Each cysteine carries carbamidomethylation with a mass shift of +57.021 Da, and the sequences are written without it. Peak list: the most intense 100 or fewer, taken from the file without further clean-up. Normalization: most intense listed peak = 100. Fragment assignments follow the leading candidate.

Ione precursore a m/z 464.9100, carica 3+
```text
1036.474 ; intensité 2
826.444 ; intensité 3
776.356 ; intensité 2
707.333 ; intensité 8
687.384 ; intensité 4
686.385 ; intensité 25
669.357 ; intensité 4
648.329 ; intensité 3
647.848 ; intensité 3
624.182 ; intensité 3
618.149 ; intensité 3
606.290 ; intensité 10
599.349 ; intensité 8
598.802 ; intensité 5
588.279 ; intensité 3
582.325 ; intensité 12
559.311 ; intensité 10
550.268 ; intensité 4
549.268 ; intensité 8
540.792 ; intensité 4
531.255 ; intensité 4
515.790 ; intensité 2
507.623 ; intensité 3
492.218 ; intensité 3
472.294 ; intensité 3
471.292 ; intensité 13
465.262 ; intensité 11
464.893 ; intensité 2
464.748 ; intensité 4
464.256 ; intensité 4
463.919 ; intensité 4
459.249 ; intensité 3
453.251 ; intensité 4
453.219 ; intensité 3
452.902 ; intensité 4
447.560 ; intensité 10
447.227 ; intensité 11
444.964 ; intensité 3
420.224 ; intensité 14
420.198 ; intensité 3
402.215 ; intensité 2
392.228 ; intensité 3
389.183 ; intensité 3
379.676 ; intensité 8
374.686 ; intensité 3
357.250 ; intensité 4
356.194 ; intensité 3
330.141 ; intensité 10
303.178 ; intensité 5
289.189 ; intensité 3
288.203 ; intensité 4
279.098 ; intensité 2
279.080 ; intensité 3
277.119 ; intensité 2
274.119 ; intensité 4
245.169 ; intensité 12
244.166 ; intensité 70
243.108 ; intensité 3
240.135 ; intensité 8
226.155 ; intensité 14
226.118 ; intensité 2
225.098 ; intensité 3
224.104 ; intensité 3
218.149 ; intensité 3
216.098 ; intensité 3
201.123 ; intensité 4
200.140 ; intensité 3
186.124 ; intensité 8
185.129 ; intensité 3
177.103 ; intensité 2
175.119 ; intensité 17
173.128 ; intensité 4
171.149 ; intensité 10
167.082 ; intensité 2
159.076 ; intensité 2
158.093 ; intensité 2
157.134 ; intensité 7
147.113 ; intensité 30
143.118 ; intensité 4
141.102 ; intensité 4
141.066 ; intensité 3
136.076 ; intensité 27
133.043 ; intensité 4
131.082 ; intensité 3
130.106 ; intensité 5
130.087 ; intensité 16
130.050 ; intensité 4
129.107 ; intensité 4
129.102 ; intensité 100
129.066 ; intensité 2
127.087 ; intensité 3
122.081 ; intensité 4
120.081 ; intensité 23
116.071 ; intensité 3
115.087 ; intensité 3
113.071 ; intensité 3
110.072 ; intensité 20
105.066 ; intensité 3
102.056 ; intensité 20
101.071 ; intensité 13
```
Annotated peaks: 101.071 is Imm-Q, 102.056 is Imm-E, 120.081 is Imm-F, 129.102 is y1-H2O, 130.087 is y1-NH3, 147.113 is y1, 186.124 is b2, 226.155 is y2-H2O, 244.166 is y2, 245.169 is y2 iso1, 330.141 is int. SQN, 356.194 is int. QNL, 357.250 is y3, 392.228 is a4, 402.215 is b4-H2O, 420.224 is b4, 471.292 is y4, 472.294 is y4 iso1, 531.255 is b5-H2O, 549.268 is b5, 550.268 is b5 iso1, 582.325 is y5-NH3, 588.279 is b6-H2O, 599.349 is y5, 606.290 is b6, 669.357 is y6-NH3, 686.385 is y6, 687.384 is y6 iso1, 707.333 is b7, 776.356 is b8-H2O, 826.444 is y8-H2O, 1036.474 is b10
Best match: KGSFEGTSQNLPK
Match probability: 0.99
Could also be: none in contention
Mods: none
Elemental formula: C60H97N17O21
Matched intensity: 58%
Cleavages seen: 10 of 12
Observed mass: 1391.708 Da

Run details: The biological source of the sample is Homo sapiens. Sample details: strain: K562; material: nuclear fraction; extract: total protein; method: nanoLC-MS/MS Q Exactive Plus, data-dependent; fraction: unfractionated. Proteins were digested with trypsin. Fragmentation type: HCD.